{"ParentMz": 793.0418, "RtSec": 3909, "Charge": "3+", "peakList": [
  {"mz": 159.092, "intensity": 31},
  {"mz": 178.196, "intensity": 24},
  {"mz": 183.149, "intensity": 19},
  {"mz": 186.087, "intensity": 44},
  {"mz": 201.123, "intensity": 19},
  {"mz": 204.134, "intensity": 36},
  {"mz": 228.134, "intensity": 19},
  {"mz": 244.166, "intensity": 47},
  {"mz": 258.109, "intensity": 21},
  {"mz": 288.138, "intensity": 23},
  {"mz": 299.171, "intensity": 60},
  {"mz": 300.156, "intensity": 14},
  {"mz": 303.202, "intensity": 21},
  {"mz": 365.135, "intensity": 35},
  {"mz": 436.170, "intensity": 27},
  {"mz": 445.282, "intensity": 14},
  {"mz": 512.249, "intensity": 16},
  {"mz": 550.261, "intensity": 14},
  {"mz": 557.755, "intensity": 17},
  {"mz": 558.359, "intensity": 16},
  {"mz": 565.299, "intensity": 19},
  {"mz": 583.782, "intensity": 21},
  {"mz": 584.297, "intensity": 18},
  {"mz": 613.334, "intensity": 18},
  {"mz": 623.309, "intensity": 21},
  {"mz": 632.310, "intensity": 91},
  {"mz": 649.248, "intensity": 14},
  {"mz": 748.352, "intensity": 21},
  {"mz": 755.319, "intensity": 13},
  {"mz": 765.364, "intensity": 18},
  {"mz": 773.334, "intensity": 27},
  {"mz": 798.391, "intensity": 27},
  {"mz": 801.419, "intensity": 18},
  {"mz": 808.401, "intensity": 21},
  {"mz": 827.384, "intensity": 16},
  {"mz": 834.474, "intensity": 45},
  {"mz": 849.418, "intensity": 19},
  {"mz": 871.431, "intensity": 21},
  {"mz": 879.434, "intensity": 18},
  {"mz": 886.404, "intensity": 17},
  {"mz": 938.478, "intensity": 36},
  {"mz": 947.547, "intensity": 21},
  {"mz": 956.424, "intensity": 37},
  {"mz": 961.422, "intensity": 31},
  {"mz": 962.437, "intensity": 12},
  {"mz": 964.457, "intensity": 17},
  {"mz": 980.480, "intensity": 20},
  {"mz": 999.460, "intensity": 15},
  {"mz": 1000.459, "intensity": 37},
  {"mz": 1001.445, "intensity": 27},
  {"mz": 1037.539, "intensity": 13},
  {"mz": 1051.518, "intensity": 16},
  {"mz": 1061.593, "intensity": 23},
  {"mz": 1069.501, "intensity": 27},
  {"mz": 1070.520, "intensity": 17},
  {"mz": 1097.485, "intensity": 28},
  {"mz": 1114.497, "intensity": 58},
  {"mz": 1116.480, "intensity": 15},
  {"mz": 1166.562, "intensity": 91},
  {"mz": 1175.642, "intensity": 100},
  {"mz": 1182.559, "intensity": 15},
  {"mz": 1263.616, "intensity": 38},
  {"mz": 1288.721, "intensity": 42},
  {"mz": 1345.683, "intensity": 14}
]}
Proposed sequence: IPDWC[+71.0371]SLNNPPLEMMFDVGK
How sure: 70%
Lower-ranked matches: other (confidence 30%)
Precursor neutral mass: 2376.104 Da
Fragment assignments:
imm. W 159.092
a2+ 183.149
y2+ 204.134
y3+ 303.202
b4+ 512.249
y5+ 565.299
y10++ 583.782
y11-H2O++ 623.309
y11++ 632.310
b6-H2O+ 755.319
b6+ 773.334
y7+ 827.384
b7+ 886.404
y8+ 956.424
b8+ 1000.459
y9+ 1069.501
b9-NH3+ 1097.485
b9+ 1114.497
y10+ 1166.562
y11+ 1263.616

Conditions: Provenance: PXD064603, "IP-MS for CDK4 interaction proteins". Derived from Homo sapiens. Sample details: strain: HEK-293T; material: cells; genotype: Flag empty vector; treatment: anti-Flag immunoprecipitation; time: 48 h after transfection; extract: Flag M2-agarose pull-down, SDS-PAGE. Peptides were produced with trypsin as the protease. Peptides were fragmented with HCD and the spectra were recorded on Orbitrap Fusion Lumos.